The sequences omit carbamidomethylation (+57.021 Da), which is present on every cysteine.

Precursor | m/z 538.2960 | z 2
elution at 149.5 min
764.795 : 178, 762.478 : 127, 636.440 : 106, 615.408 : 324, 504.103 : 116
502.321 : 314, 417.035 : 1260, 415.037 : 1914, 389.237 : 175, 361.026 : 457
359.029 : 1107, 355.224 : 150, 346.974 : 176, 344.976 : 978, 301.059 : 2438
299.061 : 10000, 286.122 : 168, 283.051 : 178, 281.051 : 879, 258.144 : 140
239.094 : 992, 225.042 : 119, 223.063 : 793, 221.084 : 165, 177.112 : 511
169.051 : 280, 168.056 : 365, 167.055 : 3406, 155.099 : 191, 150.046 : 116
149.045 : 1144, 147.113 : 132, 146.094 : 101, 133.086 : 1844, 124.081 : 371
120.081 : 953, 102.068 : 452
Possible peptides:
1. TNMNLIEIK: 90%
PTMs: none | Molecular formula: C46H82N12O15S | Theoretical neutral mass: 1074.5743 Da | Precursor mass error: +2.9 ppm | Bonds covered: 4 of 8 | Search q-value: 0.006 | Protein: SMC5-SMC6 complex localization factor protein 1 (Slf1, Q8R3P9) | Position in protein: 359-367 | Taxon: Mus musculus | Residues the ladder does not order: T1-N4, E7-I8
Ion assignments: y1 at 147.113, y3 at 389.237, y4 at 502.321, y5 at 615.408

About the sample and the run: Species: Mus musculus. Sample conditions: strain: E14 embryonic stem cells; material: nuclear extract; genotype: endogenous N-terminal FLAG-HA-tagged Kat6b; treatment: FLAG affinity purification, bait KAT6B; extract: anti-FLAG pull-down eluate, in-gel trypsin digest. The protein sample was treated with trypsin for digestion. The mass spectrometer used was Orbitrap Fusion Lumos, with HCD as the fragmentation method.